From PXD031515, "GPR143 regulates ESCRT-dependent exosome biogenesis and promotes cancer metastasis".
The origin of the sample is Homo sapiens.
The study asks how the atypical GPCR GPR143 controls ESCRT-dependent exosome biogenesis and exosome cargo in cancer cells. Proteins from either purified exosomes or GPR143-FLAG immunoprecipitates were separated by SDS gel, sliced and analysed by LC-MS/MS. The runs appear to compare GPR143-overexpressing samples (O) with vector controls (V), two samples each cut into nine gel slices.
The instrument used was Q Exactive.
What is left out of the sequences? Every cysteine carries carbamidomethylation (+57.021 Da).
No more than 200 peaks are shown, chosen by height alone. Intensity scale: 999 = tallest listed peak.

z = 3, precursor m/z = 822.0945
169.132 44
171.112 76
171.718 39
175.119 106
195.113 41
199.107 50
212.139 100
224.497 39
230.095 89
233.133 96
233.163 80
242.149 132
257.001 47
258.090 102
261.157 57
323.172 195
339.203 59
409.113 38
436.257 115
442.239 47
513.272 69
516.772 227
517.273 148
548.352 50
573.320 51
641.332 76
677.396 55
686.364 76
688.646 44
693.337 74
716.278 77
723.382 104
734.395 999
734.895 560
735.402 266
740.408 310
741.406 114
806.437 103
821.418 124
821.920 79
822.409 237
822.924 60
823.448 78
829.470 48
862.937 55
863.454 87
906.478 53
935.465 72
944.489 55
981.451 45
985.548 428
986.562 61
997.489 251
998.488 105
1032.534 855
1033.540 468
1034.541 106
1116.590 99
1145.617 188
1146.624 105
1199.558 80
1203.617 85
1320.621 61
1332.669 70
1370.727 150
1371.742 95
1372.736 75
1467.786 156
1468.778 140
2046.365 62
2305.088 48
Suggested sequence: GKQQAQVPCPPQLPEEELFLR (very strong, 99%)
Elemental formula: C109H174N30O33S
Monoisotopic mass: 2463.2580 Da
Precursor error: +1.5 ppm
Bonds covered: 13 of 20
Taxon: Homo sapiens
Ion assignments: [(175.12, "y1"), (548.35, "y4"), (677.40, "y5"), (339.20, "y5^2"), (806.44, "y6"), (935.47, "y7"), (1032.53, "y8"), (516.77, "y8^2"), (1145.62, "y9"), (573.32, "y9^2"), (1370.73, "y11"), (1467.79, "y12"), (734.40, "y12^2"), (862.94, "y14^2"), (442.24, "b4"), (513.27, "b5"), (641.33, "b6"), (740.41, "b7"), (997.49, "b9"), (723.38, "b7-17"), (195.11, "internal-PP"), (230.10, "internal-PC-28"), (233.16, "internal-LF-28"), (242.15, "internal-QL"), (258.09, "internal-PC"), (261.16, "internal-LF"), (323.17, "internal-PPQ"), (436.26, "internal-PPQL"), (693.34, "internal-PCPPQL"), (517.27, "y8^2 13C"), (734.90, "y12^2 13C"), (735.40, "y12^2 13C2"), (741.41, "b7 13C"), (863.45, "y14^2 13C"), (998.49, "b9 13C"), (1033.54, "y8 13C"), (1034.54, "y8 13C2"), (1146.62, "y9 13C"), (1371.74, "y11 13C"), (1372.74, "y11 13C2"), (1468.78, "y12 13C")]